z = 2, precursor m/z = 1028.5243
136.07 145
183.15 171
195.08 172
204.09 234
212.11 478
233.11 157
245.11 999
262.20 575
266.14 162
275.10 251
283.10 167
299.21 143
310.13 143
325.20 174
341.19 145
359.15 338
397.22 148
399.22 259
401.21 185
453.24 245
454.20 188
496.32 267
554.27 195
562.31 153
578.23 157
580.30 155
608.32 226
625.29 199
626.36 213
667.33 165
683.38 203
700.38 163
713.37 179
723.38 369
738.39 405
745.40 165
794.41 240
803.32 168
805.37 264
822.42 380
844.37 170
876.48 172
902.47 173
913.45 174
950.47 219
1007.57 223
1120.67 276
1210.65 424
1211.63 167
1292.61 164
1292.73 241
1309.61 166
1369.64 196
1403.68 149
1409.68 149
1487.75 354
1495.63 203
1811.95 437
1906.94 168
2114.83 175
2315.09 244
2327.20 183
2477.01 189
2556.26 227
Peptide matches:
1. LPNPSVDVKGIGDELYNPE (confidence 99%)
Modified residues: none
Chemical formula: C91H142N22O32
Monoisotopic mass: 2055.0161 Da
Precursor error: +8.7 ppm
Matched intensity: 32%
Bonds covered: 9 of 18
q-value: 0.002
Source protein: Polyamine-transporting ATPase 13A3 (ATP13A3, Q9H7F0)
Location: 334-352
Neutral mass: 2055.034 Da
Order taken from the database: L1-N3, P4-V6, K9-G10, G12-D13, E14-Y16, P18-E19
Peaks accounted for:
136.07 145 imm(Y)
183.15 171 a2
195.08 172 unknown
204.09 234 unknown
212.11 478 unknown
233.11 157 unknown
245.11 999 y2
262.20 575 unknown
266.14 162 unknown
275.10 251 unknown
283.10 167 unknown
299.21 143 KGI internal
310.13 143 unknown
325.20 174 b3
341.19 145 unknown
359.15 338 y3
397.22 148 unknown
399.22 259 unknown
401.21 185 SVDV internal
453.24 245 unknown
454.20 188 unknown
496.32 267 unknown
554.27 195 unknown
562.31 153 unknown
578.23 157 unknown
580.30 155 unknown
608.32 226 b6
625.29 199 unknown
626.36 213 PSVDVK internal
667.33 165 y12(2+)
683.38 203 unknown
700.38 163 unknown
713.37 179 unknown
723.38 369 b7
738.39 405 unknown
745.40 165 unknown
794.41 240 unknown
803.32 168 unknown
805.37 264 unknown
822.42 380 b8
844.37 170 unknown
876.48 172 unknown
902.47 173 unknown
913.45 174 unknown
950.47 219 unknown
1007.57 223 b10
1120.67 276 b11
1210.65 424 unknown
1211.63 167 unknown
1292.61 164 unknown
1292.73 241 b13
1309.61 166 unknown
1369.64 196 unknown
1403.68 149 b14-H2O
1409.68 149 unknown
1487.75 354 unknown
1495.63 203 unknown
1811.95 437 b17
1906.94 168 unknown
2114.83 175 unknown
2315.09 244 unknown
2327.20 183 unknown
2477.01 189 unknown
2556.26 227 unknown

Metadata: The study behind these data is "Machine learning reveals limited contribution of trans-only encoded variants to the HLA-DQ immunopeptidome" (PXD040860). Biological source: Homo sapiens. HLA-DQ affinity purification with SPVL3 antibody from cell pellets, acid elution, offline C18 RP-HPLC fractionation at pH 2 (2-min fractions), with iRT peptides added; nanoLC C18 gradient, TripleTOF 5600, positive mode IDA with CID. Sample details: run type: fraction series; strain: IHW09063; material: HLA-homozygous B lymphoblastoid cells; medium: RPMI with 15% fetal bovine serum and sodium pyruvate; extract: HLA-DQ-bound peptides (SPVL3 antibody affinity eluate); fraction: RP-HPLC fraction 22. Protease digestion: not performed. Spectra from TripleTOF 5600.